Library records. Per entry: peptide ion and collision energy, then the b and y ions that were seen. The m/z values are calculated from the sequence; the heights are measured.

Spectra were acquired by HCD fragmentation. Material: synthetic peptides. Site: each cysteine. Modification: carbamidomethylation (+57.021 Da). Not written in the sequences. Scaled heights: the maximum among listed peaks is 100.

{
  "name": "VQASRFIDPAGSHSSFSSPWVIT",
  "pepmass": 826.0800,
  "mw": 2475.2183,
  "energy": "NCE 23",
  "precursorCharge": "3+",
  "productMz": [120.066, 228.134, 233.150, 542.305, 615.350, 689.373, 702.382, 770.879, 789.414, 802.457, 844.413, 887.929, 917.484, 931.445, 979.971, 1046.018, 1073.011, 1085.574, 1122.545, 1142.595],
  "intensity": [2, 3, 29, 2, 3, 5, 2, 2, 3, 3, 7, 11, 24, 55, 4, 2, 100, 4, 85, 4],
  "label": ["y1", "b2", "y2", "b5", "y5", "b6", "y6", "b15^2+", "y7", "b7", "b16^2+", "b17^2+", "b8", "b18^2+", "b19^2+", "y19^2+", "b20^2+", "b10", "b21^2+", "b11"]
}

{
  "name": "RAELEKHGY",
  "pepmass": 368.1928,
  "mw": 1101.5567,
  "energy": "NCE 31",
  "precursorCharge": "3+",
  "productMz": [182.081, 228.146, 239.103, 252.632, 357.188, 376.162, 461.249, 470.272, 504.257, 599.315, 633.299, 727.410],
  "intensity": [28, 36, 11, 8, 100, 37, 9, 38, 13, 16, 15, 17],
  "label": ["y1", "b2", "y2", "y4^2+", "b3", "y3", "b8^2+", "b4", "y4", "b5", "y5", "b6"]
}

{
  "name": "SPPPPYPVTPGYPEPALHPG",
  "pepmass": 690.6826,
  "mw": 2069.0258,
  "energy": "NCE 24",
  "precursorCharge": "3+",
  "productMz": [173.092, 185.092, 310.151, 409.214, 476.250, 490.745, 567.783, 591.325, 618.306, 639.314, 817.420, 835.435, 894.951, 936.483, 1090.557, 1134.558, 1253.620],
  "intensity": [63, 11, 10, 36, 8, 11, 83, 43, 17, 30, 100, 30, 16, 53, 23, 27, 21],
  "label": ["y2", "b2", "y3", "y8^2+", "b5", "y9^2+", "y11^2+", "y6", "y12^2+", "b6", "y8", "b8", "y17^2+", "b9", "b11", "y11", "b12"]
}

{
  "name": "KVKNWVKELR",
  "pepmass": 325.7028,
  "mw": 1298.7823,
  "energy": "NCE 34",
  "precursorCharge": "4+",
  "productMz": [175.119, 178.636, 228.171, 273.174, 288.203, 322.708, 356.266, 378.232, 391.236, 415.748, 417.246, 472.769, 536.817, 545.341, 644.409, 755.456, 830.488, 944.531],
  "intensity": [100, 1, 12, 9, 81, 10, 1, 2, 6, 7, 57, 8, 14, 47, 20, 4, 6, 4],
  "label": ["y1", "b3^2+", "b2", "y4^2+", "y2", "y5^2+", "b3", "b6^2+", "y9^3+", "y6^2+", "y3", "y7^2+", "y8^2+", "y4", "y5", "b6", "y6", "y7"]
}

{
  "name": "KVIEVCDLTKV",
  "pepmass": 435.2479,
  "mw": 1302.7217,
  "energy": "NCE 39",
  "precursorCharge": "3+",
  "productMz": [118.086, 228.171, 230.660, 246.181, 341.255, 347.229, 460.313, 470.297, 569.366, 575.340, 588.321, 735.371, 844.423],
  "intensity": [34, 22, 3, 100, 41, 65, 27, 81, 37, 38, 4, 17, 6],
  "label": ["y1", "b2", "y4^2+", "y2", "b3", "y3", "y4", "b4", "b5", "y5", "y10^2+", "y6", "b7"]
}

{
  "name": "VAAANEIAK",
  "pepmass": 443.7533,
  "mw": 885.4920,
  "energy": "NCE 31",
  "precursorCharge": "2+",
  "productMz": [147.113, 171.113, 218.150, 242.150, 331.234, 358.701, 460.277, 574.320, 645.357, 716.394, 787.431],
  "intensity": [4, 58, 13, 7, 14, 1, 6, 17, 33, 100, 70],
  "label": ["y1", "b2", "y2", "b3", "y3", "y7^2+", "y4", "y5", "y6", "y7", "y8"]
}

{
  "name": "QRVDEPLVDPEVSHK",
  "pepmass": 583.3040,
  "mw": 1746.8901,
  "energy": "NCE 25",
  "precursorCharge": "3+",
  "productMz": [147.113, 284.172, 285.167, 314.656, 348.687, 363.182, 371.204, 406.201, 419.725, 455.735, 469.259, 470.272, 499.262, 526.772, 560.803, 575.299, 599.315, 628.305, 639.820, 696.367, 725.358, 801.400, 810.423, 811.394, 838.442, 910.463, 937.510, 1023.547, 1052.537, 1120.600],
  "intensity": [7, 4, 2, 5, 81, 93, 9, 26, 38, 16, 27, 9, 8, 17, 14, 8, 5, 56, 1, 100, 8, 2, 3, 77, 76, 40, 14, 4, 23, 1],
  "label": ["y1", "y2", "b2", "b5^2+", "y6^2+", "b6^2+", "y3", "y7^2+", "b7^2+", "y8^2+", "b8^2+", "y4", "b4", "b9^2+", "y10^2+", "b10^2+", "y5", "b5", "b11^2+", "y6", "b6", "b14^2+", "y14^2+", "y7", "b7", "y8", "b8", "y9", "b9", "y10"]
}

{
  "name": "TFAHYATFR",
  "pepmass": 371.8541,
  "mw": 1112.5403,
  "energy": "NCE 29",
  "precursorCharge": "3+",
  "productMz": [175.119, 212.121, 229.113, 249.123, 322.187, 329.171, 397.701, 423.235, 433.219, 457.219, 494.272, 506.754, 620.283, 657.336, 691.320, 794.394, 865.432],
  "intensity": [10, 1, 1, 4, 5, 1, 69, 17, 25, 3, 46, 14, 1, 100, 1, 11, 2],
  "label": ["y1", "y3^2+", "b4^2+", "b2", "y2", "y5^2+", "y6^2+", "y3", "y7^2+", "b4", "y4", "y8^2+", "b5", "y5", "b6", "y6", "y7"]
}